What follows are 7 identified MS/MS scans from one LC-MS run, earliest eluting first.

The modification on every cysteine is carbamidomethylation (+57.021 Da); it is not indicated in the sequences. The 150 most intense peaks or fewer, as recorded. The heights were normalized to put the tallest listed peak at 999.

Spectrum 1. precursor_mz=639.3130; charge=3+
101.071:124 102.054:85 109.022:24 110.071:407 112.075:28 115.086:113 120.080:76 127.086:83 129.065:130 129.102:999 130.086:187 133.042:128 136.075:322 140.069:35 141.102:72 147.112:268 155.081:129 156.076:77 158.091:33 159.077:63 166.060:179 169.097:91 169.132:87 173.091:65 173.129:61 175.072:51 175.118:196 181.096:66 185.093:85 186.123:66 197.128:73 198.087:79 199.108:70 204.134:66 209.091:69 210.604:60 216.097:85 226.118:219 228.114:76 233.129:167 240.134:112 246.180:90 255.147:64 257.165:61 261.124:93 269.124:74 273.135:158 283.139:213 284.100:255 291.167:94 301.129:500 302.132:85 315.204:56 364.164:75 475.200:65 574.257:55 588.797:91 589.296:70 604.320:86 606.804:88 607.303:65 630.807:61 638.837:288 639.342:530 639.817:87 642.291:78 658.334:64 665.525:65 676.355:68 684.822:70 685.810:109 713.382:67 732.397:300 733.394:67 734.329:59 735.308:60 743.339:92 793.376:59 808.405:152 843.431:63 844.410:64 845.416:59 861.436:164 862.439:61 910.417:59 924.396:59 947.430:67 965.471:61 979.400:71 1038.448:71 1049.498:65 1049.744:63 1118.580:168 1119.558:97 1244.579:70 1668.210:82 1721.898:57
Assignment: YHPGQSQGSLEGASRDVK
How sure: 90%
Other contenders: nothing close
Explained peaks:
| m/z | ion |
|---|---|
| 129.102 | y1-H2O+ |
| 301.129 | b2+ |
| 110.071 | immonium H |
| 136.075 | immonium Y |
| 732.397 | y7+ |
| 147.112 | y1+ |
| 283.139 | int PGQ |
| 130.086 | y1-NH3+ |
| 1118.580 | y11+ |
| 861.436 | y8+ |
| 273.135 | a2+ |
| 808.405 | y16++ |
| 101.071 | immonium Q |
| 246.180 | y2+ |
| 302.132 | b2+ 13C |
| 216.097 | int GAS |
| 102.054 | immonium E |
| 198.087 | int GAS-H2O |
| 733.394 | y7+ 13C |
| 658.334 | y13-H2O++ |
| 844.410 | y8-NH3+ |
| 843.431 | y8-H2O+ |
| 862.439 | y8+ 13C |
| 924.396 | b9-H2O+ |
| 845.416 | y8-NH3+ 13C |

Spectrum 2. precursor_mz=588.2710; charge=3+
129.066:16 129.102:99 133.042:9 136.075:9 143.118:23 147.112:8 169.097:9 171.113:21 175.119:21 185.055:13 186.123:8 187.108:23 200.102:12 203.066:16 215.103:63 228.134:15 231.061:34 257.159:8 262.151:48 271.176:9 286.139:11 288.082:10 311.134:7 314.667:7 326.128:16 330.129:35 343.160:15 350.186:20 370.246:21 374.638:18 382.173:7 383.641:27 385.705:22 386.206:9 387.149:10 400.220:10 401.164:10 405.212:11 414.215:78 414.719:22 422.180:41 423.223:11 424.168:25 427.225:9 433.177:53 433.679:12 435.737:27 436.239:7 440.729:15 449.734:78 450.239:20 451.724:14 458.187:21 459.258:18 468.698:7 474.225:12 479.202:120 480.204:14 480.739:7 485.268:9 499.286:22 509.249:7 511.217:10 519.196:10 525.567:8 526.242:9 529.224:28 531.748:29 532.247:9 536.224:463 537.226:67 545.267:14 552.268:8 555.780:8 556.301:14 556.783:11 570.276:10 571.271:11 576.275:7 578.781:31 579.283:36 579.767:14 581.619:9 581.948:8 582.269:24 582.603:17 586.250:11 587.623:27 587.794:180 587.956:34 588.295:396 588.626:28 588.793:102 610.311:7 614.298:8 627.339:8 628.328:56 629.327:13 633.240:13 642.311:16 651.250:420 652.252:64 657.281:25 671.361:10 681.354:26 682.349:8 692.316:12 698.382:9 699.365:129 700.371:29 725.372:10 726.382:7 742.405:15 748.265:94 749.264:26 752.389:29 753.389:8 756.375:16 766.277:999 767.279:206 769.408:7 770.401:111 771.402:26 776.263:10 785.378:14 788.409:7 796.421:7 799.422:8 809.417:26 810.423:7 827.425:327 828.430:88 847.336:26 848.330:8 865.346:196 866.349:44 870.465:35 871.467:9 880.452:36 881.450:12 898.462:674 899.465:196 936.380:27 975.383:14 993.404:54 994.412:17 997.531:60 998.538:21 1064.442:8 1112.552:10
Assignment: KLGAEEAAGAVDDGGCSR
How sure: 99%
Other contenders: nothing close
Explained peaks:
| m/z | ion |
|---|---|
| 766.277 | y7+ |
| 898.462 | b10+ |
| 536.224 | y5+ |
| 651.250 | y6+ |
| 827.425 | b9+ |
| 767.279 | y7+ 13C |
| 899.465 | b10+ 13C |
| 865.346 | y8+ |
| 699.365 | b7+ |
| 479.202 | y4+ |
| 770.401 | b8+ |
| 748.265 | y7-H2O+ |
| 828.430 | b9+ 13C |
| 449.734 | b10++ |
| 414.215 | b9++ |
| 537.226 | y5+ 13C |
| 652.252 | y6+ 13C |
| 215.103 | int VD |
| 997.531 | b11+ |
| 628.328 | b6+ |
| 993.404 | y10+ |
| 433.177 | y8++ |
| 262.151 | y2+ |
| 866.349 | y8+ 13C |
| 422.180 | y3+ |
| 880.452 | b10-H2O+ |
| 330.129 | int AEE |
| 870.465 | a10+ |
| 231.061 | int DD |
| 700.371 | b7+ 13C |
| 752.389 | b8-H2O+ |
| 383.641 | y7++ |
| 936.380 | y9+ |
| 847.336 | y8-H2O+ |
| 809.417 | b9-H2O+ |
| 681.354 | b7-H2O+ |
| 749.264 | y7-H2O+ 13C |
| 771.402 | b8+ 13C |
| 424.168 | y8-H2O++ |
| 582.269 | parent-H2O+++ |
| 187.108 | int VD-CO |
| 143.118 | int LG-CO |
| 414.719 | b9++ 13C |
| 385.705 | b8++ |
| 499.286 | b5+ |
| 998.538 | b11+ 13C |
| 370.246 | b4+ |
| 171.113 | int LG |
| 175.119 | y1+ |
| 450.239 | b10++ 13C |
| 350.186 | b7++ |
| 374.638 | y7-H2O++ |
| 994.412 | y10+ 13C |
| 582.603 | parent-H2O+++ 13C |
| 203.066 | int DD-CO |
| 326.128 | y6++ |
| 129.066 | int GA |
| 742.405 | a8+ |
| 228.134 | int GAV |
| 343.160 | int GAVD |
| 440.729 | b10-H2O++ |
| 480.204 | y4+ 13C |
| 629.327 | b6+ 13C |
| 633.240 | y6-H2O+ |
| 881.450 | b10-H2O+ 13C |
| 433.679 | y8++ 13C |
| 200.102 | int AAG |
| 556.783 | b12++ |
| 286.139 | int AVD |
| 405.212 | b9-H2O++ |
| 401.164 | int AEEA |
| 1112.552 | b12+ |
| 387.149 | int GAEE |
| 288.082 | int DDG |
| 519.196 | y5-NH3+ |
| 133.042 | immonium C(cam) |
| 386.206 | b8++ 13C |
| 871.467 | a10+ 13C |
| 1064.442 | y11+ |
| 753.389 | b8-H2O+ 13C |
| 614.298 | b13++ |
| 468.698 | y9++ |
| 314.667 | b6++ |
| 810.423 | b9-H2O+ 13C |

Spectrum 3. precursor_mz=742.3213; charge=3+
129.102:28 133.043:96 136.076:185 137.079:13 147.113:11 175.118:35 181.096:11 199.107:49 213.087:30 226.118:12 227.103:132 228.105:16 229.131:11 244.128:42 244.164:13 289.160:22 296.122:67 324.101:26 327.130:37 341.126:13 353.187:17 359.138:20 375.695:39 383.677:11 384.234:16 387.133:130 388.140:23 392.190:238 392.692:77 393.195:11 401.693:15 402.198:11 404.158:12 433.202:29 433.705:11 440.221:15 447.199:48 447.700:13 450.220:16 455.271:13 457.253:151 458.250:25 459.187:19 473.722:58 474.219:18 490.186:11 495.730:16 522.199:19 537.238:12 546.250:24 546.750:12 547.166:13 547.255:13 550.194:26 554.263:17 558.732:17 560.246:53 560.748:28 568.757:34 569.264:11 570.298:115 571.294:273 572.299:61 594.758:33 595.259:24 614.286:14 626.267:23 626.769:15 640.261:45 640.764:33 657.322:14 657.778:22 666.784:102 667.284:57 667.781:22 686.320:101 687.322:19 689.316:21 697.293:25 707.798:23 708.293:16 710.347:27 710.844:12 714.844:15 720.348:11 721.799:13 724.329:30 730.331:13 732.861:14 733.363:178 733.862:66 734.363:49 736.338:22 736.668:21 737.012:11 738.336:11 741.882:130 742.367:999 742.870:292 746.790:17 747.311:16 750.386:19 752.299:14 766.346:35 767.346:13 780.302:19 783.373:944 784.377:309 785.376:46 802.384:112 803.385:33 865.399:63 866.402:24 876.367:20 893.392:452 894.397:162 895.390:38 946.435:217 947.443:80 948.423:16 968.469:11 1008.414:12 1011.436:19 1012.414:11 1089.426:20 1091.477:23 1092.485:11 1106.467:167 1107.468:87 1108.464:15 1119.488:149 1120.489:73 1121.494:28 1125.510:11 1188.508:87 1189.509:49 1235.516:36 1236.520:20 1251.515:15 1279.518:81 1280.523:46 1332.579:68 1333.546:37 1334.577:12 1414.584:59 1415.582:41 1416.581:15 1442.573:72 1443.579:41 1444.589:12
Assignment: INRADYCPECYPDNPANR
How sure: 99%
Other contenders: nothing close
Explained peaks:
| m/z | ion |
|---|---|
| 783.373 | y7+ |
| 893.392 | b7+ |
| 784.377 | y7+ 13C |
| 571.294 | y5+ |
| 392.190 | y7++ |
| 946.435 | y8+ |
| 136.076 | immonium Y |
| 733.363 | b6+ |
| 1106.467 | y9+ |
| 894.397 | b7+ 13C |
| 457.253 | y4+ |
| 1119.488 | b9+ |
| 227.103 | int PE |
| 387.133 | int CPE |
| 570.298 | b5+ |
| 666.784 | y11++ |
| 686.320 | y6+ |
| 133.043 | immonium C(cam) |
| 1107.468 | y9+ 13C |
| 1279.518 | b10+ |
| 947.443 | y8+ 13C |
| 392.692 | y7++ 13C |
| 1120.489 | b9+ 13C |
| 1442.573 | b11+ |
| 865.399 | a7+ |
| 572.299 | y5+ 13C |
| 1414.584 | a11+ |
| 473.722 | y8++ |
| 667.284 | y11++ 13C |
| 560.246 | b9++ |
| 199.107 | int PE-CO |
| 734.363 | b6+ 13C |
| 447.199 | b7++ |
| 1280.523 | b10+ 13C |
| 785.376 | y7+ 13C2 |
| 640.261 | b10++ |
| 1415.582 | a11+ 13C |
| 1443.579 | b11+ 13C |
| 327.130 | int PDN |
| 1235.516 | y10+ |
| 766.346 | y7-NH3+ |
| 175.118 | y1+ |
| 640.764 | b10++ 13C |
| 213.087 | int PD |
| 560.748 | b9++ 13C |
| 1121.494 | b9+ 13C2 |
| 550.194 | int YCPE |
| 324.101 | int YC |
| 866.402 | a7+ 13C |
| 388.140 | int CPE 13C |
| 657.778 | y11-H2O++ |
| 667.781 | y11++ 13C2 |
| 289.160 | y2+ |
| 1236.520 | y10+ 13C |
| 876.367 | b7-NH3+ |
| 687.322 | y6+ 13C |
| 554.263 | y5-NH3+ |
| 384.234 | b3+ |
| 495.730 | b8++ |
| 228.105 | int PE 13C |
| 440.221 | y4-NH3+ |
| 1416.581 | a11+ 13C2 |
| 1108.464 | y9+ 13C2 |
| 1251.515 | a10+ |
| 447.700 | b7++ 13C |
| 455.271 | b4+ |
| 547.166 | int CPEC |
| 721.799 | b11++ |
| 767.346 | y7-NH3+ 13C |
| 137.079 | immonium Y 13C |
| 1444.589 | b11+ 13C2 |
| 393.195 | y7++ 13C2 |
| 383.677 | y7-NH3++ |
| 229.131 | y4++ |

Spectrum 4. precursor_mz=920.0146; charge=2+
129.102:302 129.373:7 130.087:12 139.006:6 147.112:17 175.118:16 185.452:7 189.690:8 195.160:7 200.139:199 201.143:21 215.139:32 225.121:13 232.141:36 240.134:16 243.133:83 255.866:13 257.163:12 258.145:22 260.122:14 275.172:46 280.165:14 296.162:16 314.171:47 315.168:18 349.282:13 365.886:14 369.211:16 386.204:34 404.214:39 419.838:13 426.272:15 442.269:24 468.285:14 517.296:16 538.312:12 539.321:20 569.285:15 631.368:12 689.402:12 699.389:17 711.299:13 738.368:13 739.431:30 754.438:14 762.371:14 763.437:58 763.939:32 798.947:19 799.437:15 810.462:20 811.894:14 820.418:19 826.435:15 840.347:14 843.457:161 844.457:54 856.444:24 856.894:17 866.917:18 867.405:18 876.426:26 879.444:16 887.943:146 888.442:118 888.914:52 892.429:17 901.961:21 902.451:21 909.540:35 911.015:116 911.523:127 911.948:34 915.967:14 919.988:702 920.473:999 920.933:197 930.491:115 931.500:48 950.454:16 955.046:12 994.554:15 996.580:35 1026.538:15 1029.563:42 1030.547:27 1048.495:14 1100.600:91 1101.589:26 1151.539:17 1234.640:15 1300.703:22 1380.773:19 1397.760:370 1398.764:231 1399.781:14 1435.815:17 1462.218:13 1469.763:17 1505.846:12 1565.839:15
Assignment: ELAKPSIAVSPGTAIEQK
How sure: 99%
Other contenders: nothing close
Explained peaks:
| m/z | ion |
|---|---|
| 1397.760 | y14+ |
| 129.102 | y1-H2O+ |
| 1398.764 | y14+ 13C |
| 200.139 | int AK |
| 843.457 | y8+ |
| 911.523 | parent-H2O++ 13C |
| 911.015 | parent-H2O++ |
| 930.491 | y9+ |
| 1100.600 | y11+ |
| 243.133 | b2+ |
| 763.437 | y15++ |
| 844.457 | y8+ 13C |
| 931.500 | y9+ 13C |
| 314.171 | b3+ |
| 275.172 | y2+ |
| 1029.563 | y10+ |
| 404.214 | y3+ |
| 909.540 | b9+ |
| 996.580 | b10+ |
| 386.204 | y3-H2O+ |
| 763.939 | y15++ 13C |
| 215.139 | a2+ |
| 739.431 | b7+ |
| 442.269 | b4+ |
| 258.145 | y2-NH3+ |
| 1300.703 | y13+ |
| 201.143 | int AK 13C |
| 810.462 | b8+ |
| 539.321 | b5+ |
| 798.947 | y16++ |
| 699.389 | y14++ |
| 147.112 | y1+ |
| 1435.815 | b15+ |
| 369.211 | int PSIA |
| 517.296 | y4+ |
| 296.162 | b3-H2O+ |
| 426.272 | int KPSI |
| 826.435 | y8-NH3+ |
| 468.285 | int PSIAV |
| 754.438 | y15-H2O++ |
| 225.121 | b2-H2O+ |
| 130.087 | y1-NH3+ |
| 538.312 | b11-H2O++ |
| 257.163 | y2-H2O+ |

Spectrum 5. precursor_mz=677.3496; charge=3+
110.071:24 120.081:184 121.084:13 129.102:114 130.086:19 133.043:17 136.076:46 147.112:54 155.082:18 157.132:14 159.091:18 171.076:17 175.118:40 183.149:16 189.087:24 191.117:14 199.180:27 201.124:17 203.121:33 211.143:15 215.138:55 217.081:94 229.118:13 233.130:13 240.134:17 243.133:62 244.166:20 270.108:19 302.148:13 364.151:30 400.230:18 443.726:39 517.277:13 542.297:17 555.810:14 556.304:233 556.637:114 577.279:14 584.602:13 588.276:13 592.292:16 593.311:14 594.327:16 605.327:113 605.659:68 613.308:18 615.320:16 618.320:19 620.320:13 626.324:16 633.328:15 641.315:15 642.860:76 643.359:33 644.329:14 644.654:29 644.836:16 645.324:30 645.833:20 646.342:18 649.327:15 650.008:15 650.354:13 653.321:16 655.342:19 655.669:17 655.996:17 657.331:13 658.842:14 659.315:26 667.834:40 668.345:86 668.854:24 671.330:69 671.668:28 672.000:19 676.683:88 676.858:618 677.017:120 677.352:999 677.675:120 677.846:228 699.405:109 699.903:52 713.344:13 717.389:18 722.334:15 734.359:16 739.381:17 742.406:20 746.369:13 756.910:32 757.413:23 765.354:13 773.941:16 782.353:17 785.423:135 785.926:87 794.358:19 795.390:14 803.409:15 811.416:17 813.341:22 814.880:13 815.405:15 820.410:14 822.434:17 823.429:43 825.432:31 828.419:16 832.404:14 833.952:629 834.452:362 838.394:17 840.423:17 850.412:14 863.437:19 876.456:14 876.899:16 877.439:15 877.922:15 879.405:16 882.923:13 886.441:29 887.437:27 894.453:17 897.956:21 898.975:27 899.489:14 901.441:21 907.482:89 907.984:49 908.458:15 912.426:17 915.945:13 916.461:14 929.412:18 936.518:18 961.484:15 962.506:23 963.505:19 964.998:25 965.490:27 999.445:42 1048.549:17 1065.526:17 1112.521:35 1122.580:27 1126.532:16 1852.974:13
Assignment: TDFPGDLGSQRQAIQQLR
How sure: 90%
Other contenders: nothing close
Explained peaks:
| m/z | ion |
|---|---|
| 677.352 | parent+++ |
| 833.952 | y15++ |
| 834.452 | y15++ 13C |
| 556.304 | y15+++ |
| 120.081 | immonium F |
| 785.423 | y14++ |
| 556.637 | y15+++ 13C |
| 605.327 | y16+++ |
| 699.405 | y12++ |
| 217.081 | b2+ |
| 907.482 | y16++ |
| 785.926 | y14++ 13C |
| 642.860 | y11++ |
| 605.659 | y16+++ 13C |
| 699.903 | y12++ 13C |
| 907.984 | y16++ 13C |
| 175.118 | y1+ |
| 643.359 | y11++ 13C |
| 756.910 | y13++ |
| 825.432 | y15-NH3++ |
| 364.151 | b3+ |
| 898.975 | y16-NH3++ |
| 964.998 | y17++ |
| 189.087 | a2+ |
| 757.413 | y13++ 13C |
| 270.108 | int PGD |
| 121.084 | immonium F 13C |
| 302.148 | int FPG |

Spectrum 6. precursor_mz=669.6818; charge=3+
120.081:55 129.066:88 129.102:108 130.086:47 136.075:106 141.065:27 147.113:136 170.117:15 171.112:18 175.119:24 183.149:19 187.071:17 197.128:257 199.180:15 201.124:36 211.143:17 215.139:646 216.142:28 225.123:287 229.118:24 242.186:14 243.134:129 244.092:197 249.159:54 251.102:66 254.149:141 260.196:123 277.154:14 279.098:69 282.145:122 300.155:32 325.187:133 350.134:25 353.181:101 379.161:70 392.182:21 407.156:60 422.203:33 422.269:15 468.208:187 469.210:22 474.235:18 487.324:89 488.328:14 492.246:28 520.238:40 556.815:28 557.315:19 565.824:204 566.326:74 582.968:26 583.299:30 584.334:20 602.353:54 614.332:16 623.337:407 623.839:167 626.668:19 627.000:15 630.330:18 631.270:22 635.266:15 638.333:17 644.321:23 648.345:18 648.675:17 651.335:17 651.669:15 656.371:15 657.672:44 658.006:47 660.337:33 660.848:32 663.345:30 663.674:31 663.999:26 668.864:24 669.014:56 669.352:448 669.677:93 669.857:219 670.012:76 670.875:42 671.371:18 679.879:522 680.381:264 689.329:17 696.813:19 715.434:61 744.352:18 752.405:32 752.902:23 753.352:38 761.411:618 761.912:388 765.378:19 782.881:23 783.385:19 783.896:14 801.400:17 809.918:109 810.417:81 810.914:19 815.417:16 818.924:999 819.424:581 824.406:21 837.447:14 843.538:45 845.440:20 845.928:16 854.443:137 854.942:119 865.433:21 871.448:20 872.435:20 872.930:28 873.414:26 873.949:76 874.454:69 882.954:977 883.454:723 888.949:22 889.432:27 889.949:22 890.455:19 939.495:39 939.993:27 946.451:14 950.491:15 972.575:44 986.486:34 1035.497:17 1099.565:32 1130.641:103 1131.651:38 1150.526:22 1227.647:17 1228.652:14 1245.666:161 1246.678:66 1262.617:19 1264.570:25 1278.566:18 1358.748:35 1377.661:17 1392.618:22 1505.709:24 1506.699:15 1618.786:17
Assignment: ELGADYIDGTEKIDNIIK
How sure: 99%
Other contenders: nothing close
Explained peaks:
| m/z | ion |
|---|---|
| 818.924 | y14++ |
| 882.954 | y16++ |
| 883.454 | y16++ 13C |
| 215.139 | a2+ |
| 761.411 | y13++ |
| 819.424 | y14++ 13C |
| 679.879 | y12++ |
| 623.337 | y11++ |
| 761.912 | y13++ 13C |
| 225.123 | b2-H2O+ |
| 680.381 | y12++ 13C |
| 565.824 | y10++ |
| 244.092 | int GAD |
| 468.208 | b5-H2O+ |
| 623.839 | y11++ 13C |
| 1245.666 | y11+ |
| 854.443 | y15++ |
| 147.113 | y1+ |
| 243.134 | b2+ |
| 260.196 | y2+ |
| 282.145 | b3-H2O+ |
| 854.942 | y15++ 13C |
| 809.918 | y14-H2O++ |
| 129.102 | y1-H2O+ |
| 136.075 | immonium Y |
| 1130.641 | y10+ |
| 353.181 | b4-H2O+ |
| 669.677 | parent+++ |
| 487.324 | y4+ |
| 129.066 | int GA |
| 810.417 | y14-H2O++ 13C |
| 670.012 | parent+++ 13C |
| 873.949 | y16-H2O++ |
| 566.326 | y10++ 13C |
| 279.098 | int DY |
| 874.454 | y16-H2O++ 13C |
| 251.102 | int DY-CO |
| 1246.678 | y11+ 13C |
| 715.434 | y6+ |
| 407.156 | int GADY |
| 249.159 | int YI-CO |
| 602.353 | y5+ |
| 130.086 | y1-NH3+ |
| 972.575 | y8+ |
| 939.495 | y17++ |
| 1131.651 | y10+ 13C |
| 201.124 | int ID-CO |
| 1358.748 | y12+ |
| 300.155 | b3+ |
| 752.405 | y13-H2O++ |
| 556.815 | y10-H2O++ |
| 216.142 | a2+ 13C |
| 939.993 | y17++ 13C |
| 663.999 | parent-NH3+++ |
| 350.134 | int ADY |
| 229.118 | int ID |
| 752.902 | y13-H2O++ 13C |
| 469.210 | b5-H2O+ 13C |
| 631.270 | b6-H2O+ |
| 392.182 | int DYI |
| 584.334 | y5-H2O+ |
| 845.440 | y15-H2O++ |
| 810.914 | y14-H2O++ 13C2 |
| 557.315 | y10-H2O++ 13C |
| 626.668 | y17+++ |
| 744.352 | b7-H2O+ |
| 171.112 | int LG |
| 1227.647 | y11-H2O+ |
| 187.071 | int AD |
| 845.928 | y15-NH3++ |
| 614.332 | y11-H2O++ |
| 422.269 | y7++ |
| 627.000 | y17+++ 13C |
| 277.154 | int YI |
| 1228.652 | y11-H2O+ 13C |
| 242.186 | y2-H2O+ |
| 488.328 | y4+ 13C |

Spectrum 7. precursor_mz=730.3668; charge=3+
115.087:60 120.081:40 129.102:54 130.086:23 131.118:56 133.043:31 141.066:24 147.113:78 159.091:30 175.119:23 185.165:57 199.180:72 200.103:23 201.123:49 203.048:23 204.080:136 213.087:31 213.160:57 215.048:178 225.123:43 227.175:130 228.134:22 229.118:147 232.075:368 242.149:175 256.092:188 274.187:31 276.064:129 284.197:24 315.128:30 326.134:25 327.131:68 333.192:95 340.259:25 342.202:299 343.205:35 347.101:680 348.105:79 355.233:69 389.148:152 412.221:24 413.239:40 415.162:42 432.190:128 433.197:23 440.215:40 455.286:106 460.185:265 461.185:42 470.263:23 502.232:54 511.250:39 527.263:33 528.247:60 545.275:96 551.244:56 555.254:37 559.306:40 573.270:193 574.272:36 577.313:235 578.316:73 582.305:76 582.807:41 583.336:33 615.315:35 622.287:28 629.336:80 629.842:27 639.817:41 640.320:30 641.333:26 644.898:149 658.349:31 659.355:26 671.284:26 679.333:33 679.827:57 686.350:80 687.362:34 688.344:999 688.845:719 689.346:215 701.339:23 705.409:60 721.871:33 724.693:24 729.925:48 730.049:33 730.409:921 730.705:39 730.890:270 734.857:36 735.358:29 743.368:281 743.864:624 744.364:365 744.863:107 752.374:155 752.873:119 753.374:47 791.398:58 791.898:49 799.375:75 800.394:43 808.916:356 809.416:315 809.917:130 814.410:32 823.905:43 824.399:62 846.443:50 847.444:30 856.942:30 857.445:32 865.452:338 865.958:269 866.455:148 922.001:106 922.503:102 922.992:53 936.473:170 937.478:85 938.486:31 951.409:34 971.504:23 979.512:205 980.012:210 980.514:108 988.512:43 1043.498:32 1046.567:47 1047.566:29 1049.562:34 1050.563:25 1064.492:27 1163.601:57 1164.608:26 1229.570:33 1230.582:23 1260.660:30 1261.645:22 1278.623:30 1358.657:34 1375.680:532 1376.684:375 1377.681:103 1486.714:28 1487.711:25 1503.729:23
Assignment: ACDLLLQPDNLACKPFWK
How sure: 99%
Other contenders: nothing close
Explained peaks:
| m/z | ion |
|---|---|
| 688.344 | y11++ |
| 688.845 | y11++ 13C |
| 347.101 | b3+ |
| 743.864 | y12-NH3++ |
| 1375.680 | y11+ |
| 1376.684 | y11+ 13C |
| 232.075 | b2+ |
| 744.364 | y12-NH3++ 13C |
| 808.916 | y13++ |
| 809.416 | y13++ 13C |
| 342.202 | int DLL |
| 743.368 | y12-H2O++ |
| 460.185 | b4+ |
| 577.313 | y4+ |
| 689.346 | y11++ 13C2 |
| 980.012 | y16++ 13C |
| 979.512 | y16++ |
| 573.270 | b5+ |
| 242.149 | int LQ |
| 936.473 | y7+ |
| 752.374 | y12++ |
| 389.148 | int CDL |
| 229.118 | int DL |
| 204.080 | a2+ |
| 227.175 | int LL |
| 809.917 | y13++ 13C2 |
| 276.064 | int CD |
| 432.190 | a4+ |
| 752.873 | y12++ 13C |
| 980.514 | y16++ 13C2 |
| 744.863 | y12-NH3++ 13C2 |
| 922.001 | y15++ |
| 455.286 | int DLLL |
| 1377.681 | y11+ 13C2 |
| 922.503 | y15++ 13C |
| 545.275 | a5+ |
| 333.192 | y2+ |
| 937.478 | y7+ 13C |
| 686.350 | b6+ |
| 348.105 | b3+ 13C |
| 147.113 | y1+ |
| 582.305 | y9++ |
| 578.316 | y4+ 13C |
| 199.180 | int LL-CO |
| 355.233 | int LLQ |
| 327.131 | int PDN |
| 705.409 | y5+ |
| 1163.601 | y9+ |
| 679.827 | y11-NH3++ |
| 129.102 | y1-H2O+ |
| 502.232 | int CDLL |
| 201.123 | int DL-CO |
| 753.374 | y12++ 13C2 |
| 461.185 | b4+ 13C |
| 582.807 | y9++ 13C |
| 639.817 | y10++ |
| 120.081 | immonium F |
| 559.306 | y4-H2O+ |
| 440.215 | int PDNL |
| 511.250 | int PDNLA |
| 555.254 | b5-H2O+ |
| 574.272 | b5+ 13C |
| 343.205 | int DLL 13C |
| 1049.562 | y8+ |
| 1358.657 | y11-NH3+ |
| 679.333 | y11-H2O++ |
| 814.410 | b7+ |
| 857.445 | y14-NH3++ 13C |
| 213.087 | int PD |
| 133.043 | immonium C(cam) |
| 938.486 | y7+ 13C2 |
| 159.091 | immonium W |
| 856.942 | y14-NH3++ |
| 640.320 | y10++ 13C |
| 1278.623 | y10+ |
| 1486.714 | y12-NH3+ |
| 671.284 | int PDNLAC |
| 1164.608 | y9+ 13C |
| 1487.711 | y12-NH3+ 13C |
| 340.259 | int LLL |
| 1050.563 | y8+ 13C |
| 724.693 | parent-NH3+++ |
| 433.197 | a4+ 13C |
| 130.086 | y1-NH3+ |
| 1503.729 | y12+ |
| 228.134 | int NL |

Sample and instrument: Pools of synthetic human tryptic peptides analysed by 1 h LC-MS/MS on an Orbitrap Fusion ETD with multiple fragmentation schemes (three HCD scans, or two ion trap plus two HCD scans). The sample: run type: standard. The fragmentation method was HCD. No biological sample was used; the peptides were synthesised.